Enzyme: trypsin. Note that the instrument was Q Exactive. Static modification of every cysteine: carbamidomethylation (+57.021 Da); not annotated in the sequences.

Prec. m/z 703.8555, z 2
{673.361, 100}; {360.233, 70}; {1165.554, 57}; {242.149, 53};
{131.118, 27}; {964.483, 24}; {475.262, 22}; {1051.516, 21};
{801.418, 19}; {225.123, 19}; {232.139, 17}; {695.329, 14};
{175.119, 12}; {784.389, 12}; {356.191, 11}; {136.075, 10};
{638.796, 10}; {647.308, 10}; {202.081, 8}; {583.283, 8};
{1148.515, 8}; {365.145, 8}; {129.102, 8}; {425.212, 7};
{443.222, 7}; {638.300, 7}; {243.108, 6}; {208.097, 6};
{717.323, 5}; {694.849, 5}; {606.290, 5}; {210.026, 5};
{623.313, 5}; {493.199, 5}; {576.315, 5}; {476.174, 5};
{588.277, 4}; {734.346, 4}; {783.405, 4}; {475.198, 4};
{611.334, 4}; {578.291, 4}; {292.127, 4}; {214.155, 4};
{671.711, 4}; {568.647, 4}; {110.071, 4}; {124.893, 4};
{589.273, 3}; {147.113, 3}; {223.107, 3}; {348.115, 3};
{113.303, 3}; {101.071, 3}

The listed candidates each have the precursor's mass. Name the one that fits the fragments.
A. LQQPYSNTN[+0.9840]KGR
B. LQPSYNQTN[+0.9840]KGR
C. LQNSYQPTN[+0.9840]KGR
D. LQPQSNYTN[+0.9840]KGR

LQNSYQPTN[+0.9840]KGR (C). Matched b and y ion counts: 10 for A, 10 for B, 18 for C and 10 for D.

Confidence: 99%
Peaks accounted for:
mz,ion
101.071,imm Q
136.075,imm Y
175.119,y(1)+
202.081,int NS
214.155,a(2)+
225.123,b(2)-NH3+
232.139,y(2)+
242.149,b(2)+
243.108,int QN
292.127,int YQ
356.191,b(3)+
360.233,y(3)+
365.145,int NSY
425.212,b(4)-H2O+
443.222,b(4)+
475.262,y(4)+
493.199,int QNSY
576.315,y(5)+
578.291,a(5)+
583.283,y(10)++
588.277,b(10)++
606.290,b(5)+
638.300,y(11)-H2O++
638.796,y(11)-NH3++
647.308,y(11)++
673.361,y(6)+
694.849,prec-H2O++
695.329,prec-NH3++
717.323,b(6)-NH3+
734.346,b(6)+
783.405,y(7)-H2O+
784.389,y(7)-NH3+
801.418,y(7)+
964.483,y(8)+
1051.516,y(9)+
1148.515,y(10)-NH3+
1165.554,y(10)+